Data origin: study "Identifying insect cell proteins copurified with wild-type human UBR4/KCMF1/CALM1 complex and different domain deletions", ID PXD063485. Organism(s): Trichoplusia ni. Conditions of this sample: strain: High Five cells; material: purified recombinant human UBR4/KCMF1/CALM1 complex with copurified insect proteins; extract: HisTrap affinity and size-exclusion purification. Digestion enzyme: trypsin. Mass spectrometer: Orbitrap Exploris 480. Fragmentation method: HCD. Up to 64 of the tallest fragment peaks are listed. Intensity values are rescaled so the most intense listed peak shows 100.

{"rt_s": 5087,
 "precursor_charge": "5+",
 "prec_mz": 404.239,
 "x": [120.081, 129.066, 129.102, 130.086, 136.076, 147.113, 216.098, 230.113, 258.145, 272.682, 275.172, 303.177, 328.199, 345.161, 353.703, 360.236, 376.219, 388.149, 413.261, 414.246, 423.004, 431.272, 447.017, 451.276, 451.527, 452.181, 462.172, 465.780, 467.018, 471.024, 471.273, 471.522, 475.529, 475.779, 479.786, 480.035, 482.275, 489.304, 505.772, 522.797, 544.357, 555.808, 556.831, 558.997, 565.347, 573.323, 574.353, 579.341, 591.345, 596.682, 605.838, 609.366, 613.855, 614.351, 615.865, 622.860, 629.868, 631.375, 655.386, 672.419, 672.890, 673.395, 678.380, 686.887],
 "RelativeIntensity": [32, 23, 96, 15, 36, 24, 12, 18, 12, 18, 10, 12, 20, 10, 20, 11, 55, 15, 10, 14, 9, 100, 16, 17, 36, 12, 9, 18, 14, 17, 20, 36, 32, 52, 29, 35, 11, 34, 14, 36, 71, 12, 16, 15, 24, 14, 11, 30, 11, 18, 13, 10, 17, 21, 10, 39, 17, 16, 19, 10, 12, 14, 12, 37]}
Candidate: TNLERVRIYISQLARGK
Match probability: 99%
Chemical formula: C88H153N29O25
Monoisotopic mass: 2016.1592 Da
Intensity explained: 33%
Backbone bonds with an ion: 9 of 16
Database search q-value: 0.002
From protein: Sin3 histone deacetylase corepressor complex component SDS3 isoform X1 (LOC113508796, A0A7E5X3A2)
Residues: 328-344
Taxon: Trichoplusia ni
Measured neutral mass: 2016.159 Da
Fragment ions:
129.102,y1-H2O
130.086,y1-NH3
136.076,Y immonium
147.113,y1
216.098,b2
272.682,y5++
328.199,b8+++
360.236,y3
413.261,y4-H2O
414.246,y4-NH3
431.272,y4
544.357,y5
573.323,b9++
629.868,b10++
655.386,y6-NH3
672.419,y6